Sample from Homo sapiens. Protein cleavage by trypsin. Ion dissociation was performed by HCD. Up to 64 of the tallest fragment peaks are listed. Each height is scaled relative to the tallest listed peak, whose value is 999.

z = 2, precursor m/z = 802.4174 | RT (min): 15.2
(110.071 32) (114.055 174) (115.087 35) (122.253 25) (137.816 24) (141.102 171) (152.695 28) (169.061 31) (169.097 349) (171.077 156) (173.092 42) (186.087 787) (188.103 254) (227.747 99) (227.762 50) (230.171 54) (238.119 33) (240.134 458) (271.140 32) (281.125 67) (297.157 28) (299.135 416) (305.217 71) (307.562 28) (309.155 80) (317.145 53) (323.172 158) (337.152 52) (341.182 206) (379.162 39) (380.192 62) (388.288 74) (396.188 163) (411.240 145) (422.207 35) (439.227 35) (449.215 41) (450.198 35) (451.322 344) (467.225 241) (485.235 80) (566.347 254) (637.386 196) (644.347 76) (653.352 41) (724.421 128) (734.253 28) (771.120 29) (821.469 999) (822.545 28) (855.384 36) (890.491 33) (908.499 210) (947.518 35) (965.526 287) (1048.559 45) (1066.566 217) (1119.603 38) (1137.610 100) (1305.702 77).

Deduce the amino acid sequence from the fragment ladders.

Given a precursor m/z of 802.4174 and a charge of 2+, the neutral mass equals 1602.820 Da.

y series, C-terminal residue first, counted from water plus a proton (19.018):
y1 451.322: +432.304 = K(+304.21)
y2 566.347: +115.025 = D
y3 637.386: +71.039 = A
y4 724.421: +87.035 = S
y5 821.469: +97.048 = P
y6 908.499: +87.030 = S
y7 965.526: +57.027 = G
y8 1066.566: +101.040 = T
y9 1137.610: +71.044 = A
y11 1305.702: +168.092 = tentatively A + P, order unknown
MH+ - last y ion: 298.13 = an unread stretch

From a start of one proton (1.007), the b ions read from the N-terminal end:
b1 114.055: +113.048 = A with the terminal +42.01
b2 171.077: +57.022 = G
b3 299.135: +128.058 = Q
b4 396.188: +97.053 = P
b5 467.225: +71.037 = A

Match: (+42.01)-AGQPAATGSPSADK(+304.21), calculated mass 1602.817 Da.

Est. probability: 99%
Interpreted peaks: 114.055 b1 | 141.102 int PA-CO | 169.097 int PA | 171.077 b2 | 173.092 int AT | 186.087 int GQ | 240.134 int PAA | 271.140 a3 | 281.125 b3-H2O | 297.157 int QPA | 299.135 b3 | 305.217 intact tag | 317.145 int ATGS | 341.182 int PAAT | 379.162 b4-NH3 | 396.188 b4 | 439.227 a5 | 449.215 b5-H2O | 450.198 b5-NH3 | 451.322 y1 | 467.225 b5 | 485.235 int PAATGS | 566.347 y2 | 637.386 y3 | 644.347 y11-H2O²⁺ | 653.352 y11²⁺ | 724.421 y4 | 821.469 y5 | 890.491 y6-H2O | 908.499 y6 | 947.518 y7-H2O | 965.526 y7 | 1048.559 y8-H2O | 1066.566 y8 | 1119.603 y9-H2O | 1137.610 y9 | 1305.702 y11